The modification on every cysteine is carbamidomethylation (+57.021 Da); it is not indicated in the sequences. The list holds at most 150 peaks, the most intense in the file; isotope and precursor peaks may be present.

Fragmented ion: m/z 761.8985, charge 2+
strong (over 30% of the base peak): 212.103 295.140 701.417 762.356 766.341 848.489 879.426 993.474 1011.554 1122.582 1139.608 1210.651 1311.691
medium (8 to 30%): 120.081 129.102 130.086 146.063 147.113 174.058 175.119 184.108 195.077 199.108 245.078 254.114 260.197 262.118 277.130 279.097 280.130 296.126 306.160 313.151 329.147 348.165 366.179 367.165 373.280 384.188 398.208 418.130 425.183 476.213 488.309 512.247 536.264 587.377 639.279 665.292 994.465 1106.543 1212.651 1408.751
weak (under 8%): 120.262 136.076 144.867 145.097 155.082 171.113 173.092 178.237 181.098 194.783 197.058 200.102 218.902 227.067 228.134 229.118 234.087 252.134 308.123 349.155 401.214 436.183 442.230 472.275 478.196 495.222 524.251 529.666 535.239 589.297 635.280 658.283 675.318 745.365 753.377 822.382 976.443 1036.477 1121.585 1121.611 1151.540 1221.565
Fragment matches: 147.113 is y1+ | 260.197 is y2+ | 373.280 is y3+ | 488.309 is y4+ | 587.377 is y5+ | 701.417 is y6+ | 848.489 is y7+ | 1011.554 is y8+ | 1139.608 is y9+ | 1210.651 is y10+ | 1311.691 is y11+ | 1408.751 is y12+ | 212.103 is b2+ | 313.151 is b3+ | 384.188 is b4+ | 512.247 is b5+ | 822.382 is b7+ | 129.102 is y1-H2O+ | 130.086 is y1-NH3+ | 1122.582 is y9-NH3+ | 195.077 is b2-NH3+ | 295.140 is b3-H2O+ | 296.126 is b3-NH3+ | 366.179 is b4-H2O+ | 367.165 is b4-NH3+ | 495.222 is b5-NH3+ | 658.283 is b6-NH3+ | 184.108 is a2+ | 145.097 is internal TA-CO | 155.082 is internal TA-H2O | 171.113 is internal PT-CO | 173.092 is internal TA | 181.098 is internal PT-H2O | 199.108 is internal PT | 200.102 is internal AQ | 229.118 is internal DI | 262.118 is internal FN | 329.147 is internal NVD | 425.183 is internal YFN | 442.230 is internal NVDI | 476.213 is internal FNVD | 524.251 is internal YFNV | 120.081 is immonium F | 136.076 is immonium Y
Proposed peptide: NPTAQYFNVDILK 0.99
Modified residues: none
Calculated monoisotopic mass: 1521.7827 Da
Mass error: -0.2 ppm
Share of listed intensity explained: 62%
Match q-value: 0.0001
Neutral mass: 1521.782 Da

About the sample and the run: The study's record names Spodoptera frugiperda and Trichoplusia ni. Conditions of this sample: strain: High Five; material: cells; extract: tryptic peptides, high pH reversed-phase prefractionated; method: MaxQuant Andromeda peak list, HCD FTMS. Protease: trypsin. Note that fragments of known charge are reported as if singly charged.